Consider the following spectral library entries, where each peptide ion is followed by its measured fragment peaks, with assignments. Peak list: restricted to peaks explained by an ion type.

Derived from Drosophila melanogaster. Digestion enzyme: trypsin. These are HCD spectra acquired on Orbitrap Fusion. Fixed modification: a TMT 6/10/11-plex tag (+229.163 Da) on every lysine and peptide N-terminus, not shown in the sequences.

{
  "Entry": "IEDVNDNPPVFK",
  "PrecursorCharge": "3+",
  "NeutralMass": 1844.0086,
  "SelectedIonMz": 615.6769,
  "ms2": [[120.081, 13, "imm(F)"], [167.118, 15, "int. PP-CO"], [169.134, 140, "int. PV-CO"], [195.113, 26, "int. PP"], [197.129, 88, "int. PV"], [202.083, 15, "int. ND-CO"], [230.077, 65, "int. ND"], [230.170, 294, "intact tag"], [294.181, 42, "int. PPV"], [315.260, 78, "a1"], [343.255, 145, "b1"], [344.120, 15, "int. NDN"], [344.197, 11, "int. PVF"], [360.237, 180, "y4^2"], [376.276, 303, "y1"], [408.763, 430, "y5^2"], [441.250, 18, "int. PPVF"], [444.303, 23, "a2"], [472.298, 154, "b2"], [505.336, 12, "y2-H2O"], [523.345, 778, "y2"], [569.314, 46, "b3-H2O"], [587.325, 895, "b3"], [622.414, 304, "y3"], [658.398, 41, "a4"], [668.383, 19, "b4-H2O"], [686.394, 364, "b4"], [701.457, 23, "y4-H2O"], [719.467, 1000, "y4"], [772.442, 26, "a5"], [782.427, 12, "b5-H2O"], [800.437, 168, "b5"], [816.520, 209, "y5"], [897.454, 18, "b6-H2O"], [898.438, 19, "b6-NH3"], [915.465, 542, "b6"], [1001.513, 64, "a7"], [1011.497, 18, "b7-H2O"], [1012.481, 87, "b7-NH3"], [1029.508, 297, "b7"]]
}
ID confidence: very high